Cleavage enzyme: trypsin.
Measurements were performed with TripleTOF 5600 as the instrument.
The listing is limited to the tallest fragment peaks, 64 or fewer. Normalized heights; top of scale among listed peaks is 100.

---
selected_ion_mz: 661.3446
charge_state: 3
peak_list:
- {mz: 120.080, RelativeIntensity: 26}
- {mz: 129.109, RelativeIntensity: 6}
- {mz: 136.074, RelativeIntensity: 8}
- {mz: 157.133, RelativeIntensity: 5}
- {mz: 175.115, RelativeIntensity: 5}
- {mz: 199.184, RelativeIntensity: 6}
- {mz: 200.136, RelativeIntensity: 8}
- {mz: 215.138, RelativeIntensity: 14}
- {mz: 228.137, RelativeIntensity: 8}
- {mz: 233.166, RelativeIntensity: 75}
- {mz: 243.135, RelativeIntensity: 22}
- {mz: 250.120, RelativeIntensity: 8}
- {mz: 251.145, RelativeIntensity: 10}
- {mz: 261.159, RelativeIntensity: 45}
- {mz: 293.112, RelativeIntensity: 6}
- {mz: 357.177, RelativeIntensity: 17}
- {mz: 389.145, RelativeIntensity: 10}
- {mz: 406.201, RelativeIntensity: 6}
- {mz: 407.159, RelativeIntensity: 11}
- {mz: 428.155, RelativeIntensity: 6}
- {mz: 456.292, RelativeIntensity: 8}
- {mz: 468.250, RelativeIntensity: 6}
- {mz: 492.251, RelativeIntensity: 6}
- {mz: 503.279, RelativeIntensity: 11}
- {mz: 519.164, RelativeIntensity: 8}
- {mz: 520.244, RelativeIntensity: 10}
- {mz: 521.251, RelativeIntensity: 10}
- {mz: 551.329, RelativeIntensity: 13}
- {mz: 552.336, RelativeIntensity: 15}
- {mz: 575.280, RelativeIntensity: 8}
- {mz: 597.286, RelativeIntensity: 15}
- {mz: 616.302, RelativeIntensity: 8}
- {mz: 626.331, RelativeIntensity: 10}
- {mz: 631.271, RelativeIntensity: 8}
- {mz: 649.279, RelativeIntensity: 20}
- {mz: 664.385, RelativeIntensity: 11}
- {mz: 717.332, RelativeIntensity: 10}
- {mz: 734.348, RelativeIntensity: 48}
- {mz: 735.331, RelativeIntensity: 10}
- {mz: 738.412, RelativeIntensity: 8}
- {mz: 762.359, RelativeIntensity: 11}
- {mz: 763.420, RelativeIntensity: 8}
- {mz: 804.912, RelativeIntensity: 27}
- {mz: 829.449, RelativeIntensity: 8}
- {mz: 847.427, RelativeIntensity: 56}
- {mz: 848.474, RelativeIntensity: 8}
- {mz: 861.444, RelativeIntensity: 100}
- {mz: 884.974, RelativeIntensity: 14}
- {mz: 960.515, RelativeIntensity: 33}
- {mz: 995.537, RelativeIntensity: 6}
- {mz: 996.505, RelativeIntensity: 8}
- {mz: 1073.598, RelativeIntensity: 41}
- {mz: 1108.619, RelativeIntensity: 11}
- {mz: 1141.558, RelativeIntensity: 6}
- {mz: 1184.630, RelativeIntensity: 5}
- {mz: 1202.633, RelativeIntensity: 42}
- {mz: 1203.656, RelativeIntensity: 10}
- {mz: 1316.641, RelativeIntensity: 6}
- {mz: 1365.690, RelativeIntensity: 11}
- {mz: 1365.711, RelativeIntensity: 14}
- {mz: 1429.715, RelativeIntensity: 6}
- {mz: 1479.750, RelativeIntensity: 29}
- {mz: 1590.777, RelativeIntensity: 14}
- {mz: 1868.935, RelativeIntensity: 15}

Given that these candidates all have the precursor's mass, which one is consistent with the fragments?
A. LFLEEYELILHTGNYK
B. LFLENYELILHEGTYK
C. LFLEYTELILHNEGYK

Result: B, LFLENYELILHEGTYK.

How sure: 0.99
Labelled peaks:
ion	m/z
y4	468.250
y5	597.286
y6	734.348
y7	847.427
y8	960.515
y9	1073.598
y10	1202.633
y11	1365.711
y12	1479.750
y13++	804.912
y14++	861.444
y15	1868.935
b2	261.159
b4	503.279
y6-NH3	717.332
y10-H2O	1184.630
y13-H2O	1590.777
a2	233.166
int. LE-CO	215.138
int. LE	243.135
int. YE	293.112
int. LEN	357.177
int. ENY-H2O	389.145
int. ENY	407.159
Imm-F	120.080
Imm-Y	136.074